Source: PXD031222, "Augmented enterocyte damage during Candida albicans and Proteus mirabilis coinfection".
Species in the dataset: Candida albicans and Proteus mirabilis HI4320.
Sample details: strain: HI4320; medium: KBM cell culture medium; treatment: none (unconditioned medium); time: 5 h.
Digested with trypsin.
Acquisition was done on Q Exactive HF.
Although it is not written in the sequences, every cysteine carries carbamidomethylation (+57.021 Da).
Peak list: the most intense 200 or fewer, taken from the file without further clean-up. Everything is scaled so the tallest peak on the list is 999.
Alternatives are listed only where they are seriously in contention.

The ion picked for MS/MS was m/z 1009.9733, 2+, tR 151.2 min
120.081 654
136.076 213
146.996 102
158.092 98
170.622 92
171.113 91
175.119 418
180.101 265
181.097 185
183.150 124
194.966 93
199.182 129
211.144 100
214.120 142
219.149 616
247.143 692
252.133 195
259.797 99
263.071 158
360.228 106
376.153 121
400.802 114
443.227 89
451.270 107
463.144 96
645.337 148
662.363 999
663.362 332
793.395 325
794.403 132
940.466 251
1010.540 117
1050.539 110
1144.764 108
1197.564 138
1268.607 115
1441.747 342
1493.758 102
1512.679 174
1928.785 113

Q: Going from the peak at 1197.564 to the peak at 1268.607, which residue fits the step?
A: The residue mass of alanine (A) is 71.037, which matches the gap of 71.043.

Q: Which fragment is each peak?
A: 662.36 y5 | 247.14 b2 | 120.08 immonium F | 219.15 a2 | 175.12 y1 | 663.36 y5 13C | 793.40 y6 | 940.47 y7 | 136.08 immonium Y | 1512.68 y12 | 263.07 M(ox)D internal | 645.34 y5-NH3 | 1197.56 y9 | 794.40 y6 13C | 376.15 IM(ox)D internal | 1268.61 y10 | 451.27 y3 | 360.23 b3 | 158.09 y1-NH3

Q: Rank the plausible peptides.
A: VFIM(ox)DEAEQFMPNYLR
Probability: 0.99
Not ruled out: n/a